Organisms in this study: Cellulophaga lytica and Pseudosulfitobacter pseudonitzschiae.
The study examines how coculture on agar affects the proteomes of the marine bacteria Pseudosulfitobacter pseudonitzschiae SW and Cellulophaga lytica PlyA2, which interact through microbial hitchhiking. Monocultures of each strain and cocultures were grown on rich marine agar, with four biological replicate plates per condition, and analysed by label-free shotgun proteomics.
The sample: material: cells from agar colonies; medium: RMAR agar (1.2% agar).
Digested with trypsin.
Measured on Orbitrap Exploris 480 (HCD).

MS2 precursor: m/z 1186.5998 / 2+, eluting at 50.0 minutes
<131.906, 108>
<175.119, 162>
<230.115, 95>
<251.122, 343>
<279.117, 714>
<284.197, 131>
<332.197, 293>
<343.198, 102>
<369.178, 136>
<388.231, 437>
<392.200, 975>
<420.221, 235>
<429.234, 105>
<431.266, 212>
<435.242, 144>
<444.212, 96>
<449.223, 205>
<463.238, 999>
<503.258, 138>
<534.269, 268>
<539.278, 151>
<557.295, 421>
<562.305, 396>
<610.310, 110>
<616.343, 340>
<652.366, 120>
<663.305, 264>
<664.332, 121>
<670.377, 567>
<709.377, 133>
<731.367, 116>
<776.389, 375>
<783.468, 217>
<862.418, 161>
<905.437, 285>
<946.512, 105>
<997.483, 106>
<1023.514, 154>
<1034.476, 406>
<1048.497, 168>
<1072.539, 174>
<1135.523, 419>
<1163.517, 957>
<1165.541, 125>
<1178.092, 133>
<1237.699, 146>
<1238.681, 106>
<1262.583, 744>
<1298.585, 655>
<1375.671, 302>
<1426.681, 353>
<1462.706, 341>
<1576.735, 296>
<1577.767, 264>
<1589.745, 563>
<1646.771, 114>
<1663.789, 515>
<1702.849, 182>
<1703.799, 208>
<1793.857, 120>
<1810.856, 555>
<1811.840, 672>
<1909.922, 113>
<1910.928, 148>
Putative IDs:
* IDVTQLIYKYSWMDIDAAAR: 99%
Mods: none; Elemental formula: C108H166N26O32S; Error: -1.3 ppm; From protein: Gliding motility-associated lipoprotein GldK (Celly_0759, F0RCB4); Position in protein: 190-209; Organism: Cellulophaga lytica; Neutral mass: 2371.185 Da; Cleavage: one end was not made by the enzyme
Marked peaks:
<131.906, 108> "none"
<175.119, 162> "y1"
<230.115, 95> "none"
<251.122, 343> "none"
<279.117, 714> "none"
<284.197, 131> "none"
<332.197, 293> "none"
<343.198, 102> "internal-TQL"
<369.178, 136> "none"
<388.231, 437> "y4"
<392.200, 975> "none"
<420.221, 235> "none"
<429.234, 105> "b4"
<431.266, 212> "none"
<435.242, 144> "none"
<444.212, 96> "internal-DVTQ"
<449.223, 205> "none"
<463.238, 999> "none"
<503.258, 138> "y5"
<534.269, 268> "none"
<539.278, 151> "b5-H2O"
<557.295, 421> "b5"
<562.305, 396> "none"
<610.310, 110> "none"
<616.343, 340> "y6"
<652.366, 120> "b6-H2O"
<663.305, 264> "none"
<664.332, 121> "none"
<670.377, 567> "b6"
<709.377, 133> "none"
<731.367, 116> "y7"
<776.389, 375> "none"
<783.468, 217> "b7"
<862.418, 161> "y8"
<905.437, 285> "none"
<946.512, 105> "b8"
<997.483, 106> "none"
<1023.514, 154> "none"
<1034.476, 406> "none"
<1048.497, 168> "y9"
<1072.539, 174> "y18(2+)"
<1135.523, 419> "y10"
<1163.517, 957> "none"
<1165.541, 125> "none"
<1178.092, 133> "prec-NH3(2+)"
<1237.699, 146> "b10"
<1238.681, 106> "none"
<1262.583, 744> "none"
<1298.585, 655> "y11"
<1375.671, 302> "none"
<1426.681, 353> "y12"
<1462.706, 341> "none"
<1576.735, 296> "none"
<1577.767, 264> "none"
<1589.745, 563> "y13"
<1646.771, 114> "none"
<1663.789, 515> "none"
<1702.849, 182> "y14"
<1703.799, 208> "none"
<1793.857, 120> "none"
<1810.856, 555> "none"
<1811.840, 672> "none"
<1909.922, 113> "none"
<1910.928, 148> "none"